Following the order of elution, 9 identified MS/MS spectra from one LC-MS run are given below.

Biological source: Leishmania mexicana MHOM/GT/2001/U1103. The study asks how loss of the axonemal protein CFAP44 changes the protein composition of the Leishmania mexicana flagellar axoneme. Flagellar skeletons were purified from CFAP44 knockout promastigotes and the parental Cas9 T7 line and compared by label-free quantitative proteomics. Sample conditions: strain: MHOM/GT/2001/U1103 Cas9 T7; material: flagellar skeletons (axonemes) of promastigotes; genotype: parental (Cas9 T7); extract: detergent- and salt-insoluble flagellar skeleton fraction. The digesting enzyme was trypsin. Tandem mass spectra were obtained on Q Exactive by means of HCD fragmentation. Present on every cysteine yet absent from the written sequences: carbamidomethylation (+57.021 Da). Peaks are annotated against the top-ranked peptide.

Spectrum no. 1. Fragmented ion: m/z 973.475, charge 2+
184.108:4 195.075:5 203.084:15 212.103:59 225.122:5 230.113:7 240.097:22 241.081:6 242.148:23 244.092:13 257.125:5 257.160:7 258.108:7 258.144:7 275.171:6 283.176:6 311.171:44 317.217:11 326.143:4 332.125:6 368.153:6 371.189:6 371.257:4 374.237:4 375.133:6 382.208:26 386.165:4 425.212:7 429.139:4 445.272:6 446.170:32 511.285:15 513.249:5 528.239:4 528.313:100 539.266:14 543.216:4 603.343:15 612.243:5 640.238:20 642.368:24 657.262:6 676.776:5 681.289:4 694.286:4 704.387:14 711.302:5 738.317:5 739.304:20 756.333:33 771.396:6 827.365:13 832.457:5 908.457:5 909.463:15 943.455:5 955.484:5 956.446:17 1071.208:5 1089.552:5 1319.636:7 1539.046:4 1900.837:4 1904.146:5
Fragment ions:
212.103	int(GTA-H2O)
225.122	b2-NH3+
230.113	int(GTA)
242.148	b2+
257.160	y2-H2O+
258.144	y2-NH3+
275.171	y2+
368.153	int(QEQ-H2O)
371.189	b3+
374.237	y3+
386.165	int(QEQ)
445.272	y4+
528.313	y5-H2O+
603.343	y6+
704.387	y7+
832.457	y8+
1089.552	y10+
1319.636	y12+
Candidate: IQEQQTEEQQTGTAVQK - 99%
Mods: none; Molecular formula: C79H132N24O33; Matched intensity: 37%; Neutral mass: 1944.935 Da

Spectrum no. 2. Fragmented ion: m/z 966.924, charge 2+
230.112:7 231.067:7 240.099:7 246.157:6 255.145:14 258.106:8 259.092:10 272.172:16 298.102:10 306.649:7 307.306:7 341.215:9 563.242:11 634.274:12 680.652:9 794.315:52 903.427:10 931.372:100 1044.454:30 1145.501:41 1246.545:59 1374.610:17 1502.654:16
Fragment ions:
230.112	int(QT)
255.145	y2-NH3+
259.092	int(EE)
272.172	y2+
563.242	y4+
634.274	y5+
794.315	y6+
931.372	y7+
1044.454	y8+
1145.501	y9+
1246.545	y10+
1374.610	y11+
1502.654	y13+
Candidate: TAEEGAQTTLHCAMCPR - 99%
Mods: only the fixed ones; Molecular formula: C76H125N25O28S3; Matched intensity: 83%; Neutral mass: 1931.833 Da

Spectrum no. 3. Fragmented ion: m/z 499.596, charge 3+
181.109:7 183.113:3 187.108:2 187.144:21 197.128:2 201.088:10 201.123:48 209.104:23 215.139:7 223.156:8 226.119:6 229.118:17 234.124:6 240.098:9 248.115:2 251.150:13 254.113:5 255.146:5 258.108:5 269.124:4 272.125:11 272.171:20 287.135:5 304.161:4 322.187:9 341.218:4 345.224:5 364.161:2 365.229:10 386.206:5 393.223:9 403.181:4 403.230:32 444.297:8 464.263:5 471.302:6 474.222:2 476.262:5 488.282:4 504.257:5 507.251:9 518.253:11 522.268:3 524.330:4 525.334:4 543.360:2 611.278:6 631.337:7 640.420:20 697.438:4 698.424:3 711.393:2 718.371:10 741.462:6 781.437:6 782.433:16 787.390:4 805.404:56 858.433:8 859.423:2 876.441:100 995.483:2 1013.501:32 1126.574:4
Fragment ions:
181.109	int(HA-CO)
201.088	int(EA)
201.123	a2+
209.104	int(HA)
223.156	int(LH-CO)
229.118	b2+
251.150	int(LH)
254.113	int(EAA-H2O)
272.125	int(EAA)
287.135	y2-NH3+
304.161	y2+
322.187	int(ALH)
386.206	y3-NH3+
393.223	int(AALH)
403.181	int(SSLD)
403.230	y3+
507.251	y9++
518.253	y4+
631.337	y5+
718.371	y6+
787.390	y7-H2O+
805.404	y7+
858.433	y8-H2O+
876.441	y8+
995.483	y9-H2O+
1013.501	y9+
1126.574	y10+
Candidate: VEAALHASSLDVER - 99%
Mods: none; Molecular formula: C63H105N19O23; Matched intensity: 66%; Neutral mass: 1495.766 Da

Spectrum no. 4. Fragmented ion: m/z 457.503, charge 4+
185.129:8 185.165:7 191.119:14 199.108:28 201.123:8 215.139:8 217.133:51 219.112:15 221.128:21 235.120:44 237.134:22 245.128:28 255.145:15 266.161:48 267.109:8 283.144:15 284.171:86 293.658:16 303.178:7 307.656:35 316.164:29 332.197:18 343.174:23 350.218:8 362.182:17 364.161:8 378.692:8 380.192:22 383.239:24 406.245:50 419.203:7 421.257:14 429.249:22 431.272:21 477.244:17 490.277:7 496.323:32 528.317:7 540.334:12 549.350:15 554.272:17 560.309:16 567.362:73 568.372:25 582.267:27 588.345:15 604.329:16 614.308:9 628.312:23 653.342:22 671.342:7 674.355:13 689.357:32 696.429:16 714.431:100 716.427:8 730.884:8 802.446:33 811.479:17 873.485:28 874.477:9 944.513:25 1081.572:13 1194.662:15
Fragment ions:
431.272	y3+
560.309	y4+
653.342	y11-H2O++
671.342	y5-H2O+
689.357	y5+
730.884	y12++
802.446	y6+
873.485	y7+
944.513	y8+
1081.572	y9+
1194.662	y10+
Candidate: LGVPHELHAALEEQRK - 99%
Mods: none; Molecular formula: C80H131N25O24; Matched intensity: 16%; Neutral mass: 1825.983 Da

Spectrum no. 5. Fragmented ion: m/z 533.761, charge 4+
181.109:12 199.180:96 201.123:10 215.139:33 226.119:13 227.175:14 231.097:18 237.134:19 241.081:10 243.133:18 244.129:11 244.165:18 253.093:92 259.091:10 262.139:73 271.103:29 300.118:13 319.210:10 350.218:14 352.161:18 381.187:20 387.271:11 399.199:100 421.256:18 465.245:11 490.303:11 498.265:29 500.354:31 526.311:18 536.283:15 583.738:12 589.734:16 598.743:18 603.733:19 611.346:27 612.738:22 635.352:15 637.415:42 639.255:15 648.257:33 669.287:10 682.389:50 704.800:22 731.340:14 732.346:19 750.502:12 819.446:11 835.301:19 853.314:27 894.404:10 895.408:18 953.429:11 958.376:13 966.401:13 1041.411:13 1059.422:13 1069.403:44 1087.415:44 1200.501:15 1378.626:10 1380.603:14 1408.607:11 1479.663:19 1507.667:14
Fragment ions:
199.180	a2+
227.175	b2+
244.129	y2-H2O+
262.139	y2+
350.218	int(LVH)
352.161	int(VHD)
381.187	y3-H2O+
399.199	y3+
421.256	int(HALV)
465.245	int(LVHD)
498.265	y4+
611.346	y5+
682.389	y6+
819.446	y7+
953.429	y15++
Candidate: IIEECYRDFSHALVHDK - 90%
Mods: only the fixed ones; Molecular formula: C94H142N26O29S; Matched intensity: 34%; Neutral mass: 2131.015 Da

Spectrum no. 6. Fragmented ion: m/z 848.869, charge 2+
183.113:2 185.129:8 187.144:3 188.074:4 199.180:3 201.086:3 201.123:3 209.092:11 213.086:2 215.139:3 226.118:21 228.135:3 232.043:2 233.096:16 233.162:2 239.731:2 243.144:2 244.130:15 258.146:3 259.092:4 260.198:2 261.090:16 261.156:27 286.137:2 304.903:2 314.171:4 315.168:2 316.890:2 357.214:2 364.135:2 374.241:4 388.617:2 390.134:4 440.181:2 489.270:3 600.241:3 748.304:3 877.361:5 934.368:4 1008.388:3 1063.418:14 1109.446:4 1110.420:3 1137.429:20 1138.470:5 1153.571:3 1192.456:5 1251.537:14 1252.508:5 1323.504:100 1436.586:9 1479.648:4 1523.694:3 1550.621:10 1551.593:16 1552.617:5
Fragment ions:
201.086	int(EA)
228.135	int(LN)
233.096	a2+
243.144	y2-H2O+
244.130	y2-NH3+
259.092	int(EE)
261.090	b2+
261.156	y2+
357.214	y3-NH3+
374.241	y3+
390.134	b3+
489.270	y4+
748.304	b6+
877.361	b7+
1008.388	b8+
1109.446	a9+
1137.429	b9+
1323.504	b11+
1436.586	b12+
1550.621	b13+
Candidate: MEEAMREMEADLNK - 99%
Mods: none; Molecular formula: C67H113N19O26S3; Matched intensity: 59%; Neutral mass: 1695.723 Da

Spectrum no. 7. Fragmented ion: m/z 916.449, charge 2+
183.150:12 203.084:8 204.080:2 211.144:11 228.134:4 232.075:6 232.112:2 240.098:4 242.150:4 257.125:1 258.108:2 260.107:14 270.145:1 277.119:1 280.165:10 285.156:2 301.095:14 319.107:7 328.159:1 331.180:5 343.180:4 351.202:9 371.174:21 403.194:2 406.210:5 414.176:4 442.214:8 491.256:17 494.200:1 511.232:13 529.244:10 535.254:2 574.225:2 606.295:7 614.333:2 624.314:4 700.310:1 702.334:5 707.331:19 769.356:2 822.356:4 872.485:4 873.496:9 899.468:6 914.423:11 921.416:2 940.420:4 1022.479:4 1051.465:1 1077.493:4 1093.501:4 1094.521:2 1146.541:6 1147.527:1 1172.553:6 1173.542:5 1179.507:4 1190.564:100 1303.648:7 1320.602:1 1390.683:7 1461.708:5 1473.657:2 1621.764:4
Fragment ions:
183.150	a2+
204.080	int(CA-CO)
211.144	b2+
232.075	int(CA)
270.145	int(PAT)
301.095	int(CAS-H2O)
319.107	int(CAS)
343.180	a3+
371.174	b3+
442.214	b4+
491.256	y4+
511.232	b5-H2O+
529.244	b5+
624.314	b6-H2O+
707.331	y6+
822.356	y7+
921.416	y8+
1022.479	y9+
1093.501	y10+
1172.553	y11-H2O+
1173.542	y11-NH3+
1190.564	y11+
1303.648	y12+
1390.683	y13+
1461.708	y14+
1621.764	y15+
Candidate: PLCASIPATVDTDTNTR - 99%
Mods: only the fixed ones; Molecular formula: C75H126N22O29S; Matched intensity: 66%; Neutral mass: 1830.883 Da

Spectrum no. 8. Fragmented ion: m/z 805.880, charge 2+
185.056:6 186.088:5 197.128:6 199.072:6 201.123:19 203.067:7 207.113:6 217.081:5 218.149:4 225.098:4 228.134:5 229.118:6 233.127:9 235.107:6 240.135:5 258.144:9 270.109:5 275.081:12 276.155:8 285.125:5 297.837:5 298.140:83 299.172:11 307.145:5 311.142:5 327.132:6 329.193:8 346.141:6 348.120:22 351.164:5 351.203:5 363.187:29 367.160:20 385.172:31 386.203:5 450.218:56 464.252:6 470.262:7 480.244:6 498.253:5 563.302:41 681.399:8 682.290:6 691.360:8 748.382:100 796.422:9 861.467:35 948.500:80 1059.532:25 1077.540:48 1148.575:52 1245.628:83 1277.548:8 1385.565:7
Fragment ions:
185.056	b2-H2O+
186.088	int(GQ)
199.072	int(ES-H2O)
201.123	int(SL)
203.067	b2+
217.081	int(ES)
258.144	y2-H2O+
276.155	y2+
298.140	int(PAE)
299.172	int(LGQ)
348.120	b3-H2O+
363.187	y3+
385.172	int(PAES)
386.203	int(SLGQ)
450.218	y4+
498.253	int(PAESL)
563.302	y5+
691.360	y6+
748.382	y7+
861.467	y8+
948.500	y9+
1059.532	y10-H2O+
1077.540	y10+
1148.575	y11+
1245.628	y12+
Candidate: DSYPAESLGQLSSEK - 99%
Mods: none; Molecular formula: C68H107N17O28; Matched intensity: 80%; Neutral mass: 1609.745 Da

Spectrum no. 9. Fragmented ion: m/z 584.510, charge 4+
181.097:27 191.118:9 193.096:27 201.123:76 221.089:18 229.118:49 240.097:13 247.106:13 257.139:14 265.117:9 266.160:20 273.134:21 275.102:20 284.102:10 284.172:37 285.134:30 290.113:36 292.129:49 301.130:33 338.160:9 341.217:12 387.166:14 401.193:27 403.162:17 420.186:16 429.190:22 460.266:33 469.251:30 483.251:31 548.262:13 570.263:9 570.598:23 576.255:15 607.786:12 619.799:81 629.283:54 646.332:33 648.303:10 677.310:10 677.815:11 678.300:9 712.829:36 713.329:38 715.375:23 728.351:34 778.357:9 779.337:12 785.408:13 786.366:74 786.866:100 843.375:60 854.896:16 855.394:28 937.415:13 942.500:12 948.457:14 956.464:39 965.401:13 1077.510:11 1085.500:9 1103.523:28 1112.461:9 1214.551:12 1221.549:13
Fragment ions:
292.129	int(YGA)
429.190	int(GAYH)
460.266	y3+
483.251	y7++
570.263	y14+++
619.799	y10++
646.332	y5+
648.303	y16+++
677.310	y11++
677.815	y11++ M+1
712.829	y12++
713.329	y12++ M+1
785.408	y6-NH3+
786.366	y13++
786.866	y13++ M+1
854.896	y14++
855.394	y14++ M+1
1077.510	y8-NH3+
Candidate: DGYGAYHFADGSEYRGEWVR - 90%
Mods: none; Molecular formula: C105H139N29O33; Matched intensity: 37%; Neutral mass: 2334.011 Da
Probable second peptide in the scan: VEYQQFLDVCGQHK, charge 3, m/z 584.28; its peaks: b2+ 229.118, y2+ 284.172, y4+ 469.251, y5+ 629.283, y6+ 728.351, y7+ 843.375, y8+ 956.464, y9+ 1103.523